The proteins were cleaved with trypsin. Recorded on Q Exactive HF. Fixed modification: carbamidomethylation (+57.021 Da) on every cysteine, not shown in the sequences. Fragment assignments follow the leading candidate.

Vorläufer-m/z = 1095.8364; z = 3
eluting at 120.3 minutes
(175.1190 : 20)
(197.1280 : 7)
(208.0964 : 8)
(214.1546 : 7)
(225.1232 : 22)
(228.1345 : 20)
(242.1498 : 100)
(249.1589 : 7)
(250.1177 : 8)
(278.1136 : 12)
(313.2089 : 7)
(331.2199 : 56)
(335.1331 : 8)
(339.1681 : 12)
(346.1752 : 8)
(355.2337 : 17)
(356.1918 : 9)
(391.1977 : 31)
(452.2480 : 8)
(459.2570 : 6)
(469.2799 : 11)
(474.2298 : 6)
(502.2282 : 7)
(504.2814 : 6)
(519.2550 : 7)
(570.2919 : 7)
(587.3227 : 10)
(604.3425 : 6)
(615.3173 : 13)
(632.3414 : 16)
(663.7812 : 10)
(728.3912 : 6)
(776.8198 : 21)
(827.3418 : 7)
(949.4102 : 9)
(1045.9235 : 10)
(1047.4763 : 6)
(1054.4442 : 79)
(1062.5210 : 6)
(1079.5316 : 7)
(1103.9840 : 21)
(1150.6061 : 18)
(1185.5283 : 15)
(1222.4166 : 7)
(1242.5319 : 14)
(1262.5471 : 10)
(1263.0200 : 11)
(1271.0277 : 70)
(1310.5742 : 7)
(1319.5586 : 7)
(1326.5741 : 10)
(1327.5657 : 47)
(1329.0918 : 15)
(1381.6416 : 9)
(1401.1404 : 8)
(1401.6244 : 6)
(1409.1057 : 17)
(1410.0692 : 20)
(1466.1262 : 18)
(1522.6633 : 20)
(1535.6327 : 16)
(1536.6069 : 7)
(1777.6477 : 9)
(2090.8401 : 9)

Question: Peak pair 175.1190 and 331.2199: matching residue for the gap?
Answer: Taking the difference yields 156.1009, in agreement with arginine (R), residue mass 156.1011.

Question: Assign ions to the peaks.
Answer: 175.12 [y1]; 331.22 [y2]; 663.78 [y11 2+]; 776.82 [y13 2+]; 827.34 [y14 2+]; 1054.44 [y18 2+]; 1103.98 [y19 2+]; 1185.53 [y20 2+]; 1242.53 [y21 2+]; 1271.03 [y22 2+]; 1327.57 [y23 2+]; 1409.11 [y24 2+]; 1466.13 [y25 2+]; 1522.66 [y26 2+]; 242.15 [b2]; 355.23 [b3]; 469.28 [b4]; 632.34 [b5]; 1079.53 [b9]; 313.21 [y2-H2O]; 1535.63 [y13-NH3]; 2090.84 [y18-NH3]; 1045.92 [y18-NH3 2+]; 1262.55 [y22-NH3 2+]; 225.12 [b2-NH3]; 452.25 [b4-NH3]; 615.32 [b5-NH3]; 728.39 [b6-NH3]; 1062.52 [b9-NH3]; 214.15 [a2]; 604.34 [a5]; 197.13 [internal VP]; 228.13 [internal LN]; 250.12 [internal NY-CO]; 278.11 [internal NY]; 335.13 [internal GNY]; 356.19 [internal QLN]; 391.20 [internal LNY]; 504.28 [internal LNYL]; 519.26 [internal QLNY]

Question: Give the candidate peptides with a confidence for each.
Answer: LQLNYLGNYVPNGWTPEGGCGFCNQDRR
Match confidence: near certain